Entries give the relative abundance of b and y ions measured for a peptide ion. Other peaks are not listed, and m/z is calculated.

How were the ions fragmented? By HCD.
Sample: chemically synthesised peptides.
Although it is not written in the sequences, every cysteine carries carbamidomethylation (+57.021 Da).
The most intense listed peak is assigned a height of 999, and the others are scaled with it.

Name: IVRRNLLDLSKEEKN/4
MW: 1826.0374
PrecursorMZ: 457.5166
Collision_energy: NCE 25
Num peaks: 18
133.0608 261 y1
261.1557 43 y2
324.1716 72 y5++
367.6876 43 y6++
390.1983 58 y3
424.2296 362 y7++
479.9561 72 b12+++
490.8036 999 b8++
519.2409 130 y4
522.9703 58 b13+++
538.2852 14 y9++
547.3456 203 b9++
565.6686 463 b14+++
590.8617 319 b10++
647.3359 43 y5
654.9092 72 b11++
734.3679 14 y6
783.9517 29 b13++

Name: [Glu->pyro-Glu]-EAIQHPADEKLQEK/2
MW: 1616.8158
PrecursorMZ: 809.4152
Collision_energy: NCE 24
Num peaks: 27
147.1128 30 y1
276.1554 110 y2
296.1605 70 b3
404.2140 110 y3
424.2191 60 b4
517.2980 110 y4
529.2798 20 y9++
561.2780 829 b5
597.8093 340 y10++
645.3930 100 y5
658.3307 30 b6
661.8386 100 y11++
671.8411 70 b12++
718.3806 80 y12++
729.3679 50 b7
736.3624 230 b13++
774.4356 230 y6
844.3948 230 b8
889.4625 50 y7
960.4996 50 y8
973.4374 90 b9
1057.5524 999 y9
1101.5323 60 b10
1194.6113 110 y10
1214.6165 50 b11
1342.6750 70 b12
1471.7175 20 b13

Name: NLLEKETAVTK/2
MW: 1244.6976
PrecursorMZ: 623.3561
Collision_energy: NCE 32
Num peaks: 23
147.1128 360 y1
228.1343 999 b2
248.1605 729 y2
341.2183 470 b3
347.2289 120 y3
388.7292 60 y7++
418.2660 110 y4
450.2453 30 b8++
453.2505 80 y8++
470.2609 110 b4
509.7926 649 y9++
519.3137 190 y5
550.3033 30 b10++
566.3346 330 y10++
648.3563 390 y6
727.3985 80 b6
776.4512 539 y7
828.4462 50 b7
899.4833 160 b8
905.4938 879 y8
998.5517 140 b9
1018.5779 889 y9
1099.5994 60 b10

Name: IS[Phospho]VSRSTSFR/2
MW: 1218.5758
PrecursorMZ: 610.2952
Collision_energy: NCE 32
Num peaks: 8
175.1190 999 y1
322.1874 90 y2
377.2037 80 y6++
409.2194 100 y3
420.7198 180 y7++
470.2540 529 y8++
510.2671 240 y4
597.2991 629 y5

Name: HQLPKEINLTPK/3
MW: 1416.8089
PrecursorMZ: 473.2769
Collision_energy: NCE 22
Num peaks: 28
147.1128 230 y1
244.1656 999 y2
266.1248 420 b2
302.6819 190 b5++
343.2158 50 y6++
345.2133 270 y3
367.2032 619 b6++
379.2088 589 b3
407.7371 80 y7++
423.7452 440 b7++
458.2973 140 y4
471.7846 90 y8++
476.2616 130 b4
480.7667 130 b8++
520.3110 350 y9++
537.3087 170 b9++
572.3402 529 y5
576.8530 789 y10++
587.8326 549 b10++
604.3566 250 b5
636.3589 120 b11++
640.8823 919 y11++
685.4243 500 y6
733.3992 40 b6
814.4669 340 y7
846.4832 20 b7
942.5618 50 y8
1039.6146 60 y9

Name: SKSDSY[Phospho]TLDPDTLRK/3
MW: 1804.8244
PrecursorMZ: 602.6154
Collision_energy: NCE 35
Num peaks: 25
147.1128 50 y1
216.1343 110 b2
259.1765 30 y4++
303.1663 10 b3
303.2139 20 y2
316.6899 10 y5++
365.2163 649 y6++
374.6311 10 b6++
416.2980 60 y3
418.1932 60 b4
422.7298 40 y7++
425.1549 20 b7++
505.2253 40 b5
517.3456 400 y4
632.3726 390 y5
694.8265 10 y11++
729.4254 999 y6
748.2549 120 b6
795.8560 20 y13++
844.4523 170 y7
849.3026 260 b7
957.5364 50 y8
962.3867 40 b8
1058.5841 40 y9
1077.4136 110 b9

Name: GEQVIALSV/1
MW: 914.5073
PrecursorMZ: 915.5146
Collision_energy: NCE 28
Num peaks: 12
187.0713 80 b2
205.1183 40 y2
315.1299 809 b3
318.2024 40 y3
389.2395 20 y4
414.1983 929 b4
502.3235 70 y5
527.2824 430 b5
598.3195 999 b6
601.3920 10 y6
711.4036 390 b7
798.4356 120 b8

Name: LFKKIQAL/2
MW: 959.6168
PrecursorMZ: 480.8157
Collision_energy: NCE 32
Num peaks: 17
132.1019 300 y1
203.1390 230 y2
261.1598 160 b2
331.1976 50 y3
350.7394 70 y6++
379.7498 20 b6++
389.2547 30 b3
415.2683 70 b7++
424.2737 549 y7++
444.2816 40 y4
517.3497 130 b4
572.3766 340 y5
630.4337 90 b5
700.4716 999 y6
758.4923 90 b6
829.5294 70 b7
847.5400 360 y7

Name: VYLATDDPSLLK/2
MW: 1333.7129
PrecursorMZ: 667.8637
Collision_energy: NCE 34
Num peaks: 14
147.1128 60 y1
260.1969 96 y2
263.1390 939 b2
373.2809 48 y3
376.2231 144 b3
447.2602 24 b4
460.3130 36 y4
557.3657 999 y5
672.3926 156 y6
787.4196 108 y7
888.4673 373 y8
959.5044 554 y9
1072.5885 385 y10
1235.6519 48 y11

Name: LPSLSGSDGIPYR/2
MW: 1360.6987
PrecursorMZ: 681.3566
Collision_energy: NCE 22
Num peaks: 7
435.2350 500 y3
605.3406 166 y5
624.8146 999 y12++
864.4210 166 y8
927.4782 166 b10
951.4531 333 y9
1151.5691 166 y11

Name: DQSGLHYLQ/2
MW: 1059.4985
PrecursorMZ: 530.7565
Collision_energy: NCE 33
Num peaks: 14
147.0764 999 y1
244.0928 490 b2
260.1605 170 y2
331.1248 50 b3
401.1799 20 b7++
423.2238 20 y3
501.2303 20 b5
560.2827 120 y4
638.2892 90 b6
673.3668 30 y5
730.3882 70 y6
801.3526 110 b7
817.4203 250 y7
914.4366 60 b8

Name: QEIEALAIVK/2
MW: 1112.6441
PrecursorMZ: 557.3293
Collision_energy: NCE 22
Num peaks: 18
147.1128 180 y1
246.1812 260 y2
258.1085 340 b2
359.2653 160 y3
371.1925 110 b3
372.2367 40 y7++
428.7787 450 y8++
430.3024 509 y4
500.2351 20 b4
543.3865 470 y5
614.4236 759 y6
684.3563 10 b6
743.4662 999 y7
755.3934 30 b7
856.5502 619 y8
868.4775 10 b8
967.5459 20 b9
985.5928 40 y9

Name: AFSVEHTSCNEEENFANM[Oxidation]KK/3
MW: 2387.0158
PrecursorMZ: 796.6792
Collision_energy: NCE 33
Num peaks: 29
147.1128 285 y1
219.1128 999 b2
275.2078 222 y2
306.1448 476 b3
377.6995 111 y6++
422.2432 143 y3
434.7209 143 y7++
536.2861 412 y4
563.7635 111 y9++
607.3232 824 y5
628.2848 95 y10++
631.7590 238 b11++
671.3148 254 b6
685.3063 95 y11++
696.2803 95 b12++
754.3916 587 y6
772.3624 222 b7
808.8376 95 y13++
859.3615 285 y14++
868.4346 634 y7
927.8909 301 y15++
983.8972 127 b17++
992.4122 270 y16++
997.4772 428 y8
1019.4251 222 b9
1085.4624 476 y18++
1126.5198 365 y9
1133.4680 206 b10
1262.5106 222 b11